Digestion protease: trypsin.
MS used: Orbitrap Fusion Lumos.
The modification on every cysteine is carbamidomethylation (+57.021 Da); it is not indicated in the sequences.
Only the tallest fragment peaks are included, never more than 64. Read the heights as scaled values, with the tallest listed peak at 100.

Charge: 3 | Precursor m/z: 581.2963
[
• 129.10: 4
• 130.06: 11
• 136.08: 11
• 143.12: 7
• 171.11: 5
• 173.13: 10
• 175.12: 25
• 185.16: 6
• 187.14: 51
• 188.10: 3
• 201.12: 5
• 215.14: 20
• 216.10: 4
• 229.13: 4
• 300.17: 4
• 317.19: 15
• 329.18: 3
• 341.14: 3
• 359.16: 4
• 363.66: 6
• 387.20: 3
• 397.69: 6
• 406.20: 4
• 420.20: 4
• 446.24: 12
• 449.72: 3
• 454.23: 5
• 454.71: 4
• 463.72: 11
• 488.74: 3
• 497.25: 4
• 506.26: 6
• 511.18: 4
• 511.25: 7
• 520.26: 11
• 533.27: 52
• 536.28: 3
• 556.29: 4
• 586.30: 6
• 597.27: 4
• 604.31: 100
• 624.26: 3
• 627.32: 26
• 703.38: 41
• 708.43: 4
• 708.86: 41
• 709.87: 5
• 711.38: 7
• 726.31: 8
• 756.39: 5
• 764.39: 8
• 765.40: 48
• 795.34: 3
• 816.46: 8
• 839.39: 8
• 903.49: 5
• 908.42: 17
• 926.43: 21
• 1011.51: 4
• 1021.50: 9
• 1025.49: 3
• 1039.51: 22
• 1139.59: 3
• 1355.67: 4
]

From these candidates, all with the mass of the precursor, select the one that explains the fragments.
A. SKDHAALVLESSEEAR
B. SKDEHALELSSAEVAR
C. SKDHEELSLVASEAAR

Answer: C (SKDHEELSLVASEAAR).

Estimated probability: 99%
Explained peaks: int. VA-CO = 143.12 | int. VA = 171.11 | int. LS-CO = 173.13 | y1+ = 175.12 | int. LS = 201.12 | y2-NH3+ = 229.13 | y3-NH3+ = 300.17 | y3+ = 317.19 | int. ASEA = 359.16 | b6++ = 363.66 | b7++ = 420.20 | y4+ = 446.24 | b8-H2O++ = 454.71 | b8++ = 463.72 | int. DHEE = 511.18 | b9-H2O++ = 511.25 | b9++ = 520.26 | y5+ = 533.27 | y6-H2O+ = 586.30 | b5+ = 597.27 | y6+ = 604.31 | y7+ = 703.38 | b6+ = 726.31 | y8+ = 816.46 | b7+ = 839.39 | y9+ = 903.49 | b8-H2O+ = 908.42 | b8+ = 926.43 | a9+ = 1011.51 | b9-H2O+ = 1021.50 | b9+ = 1039.51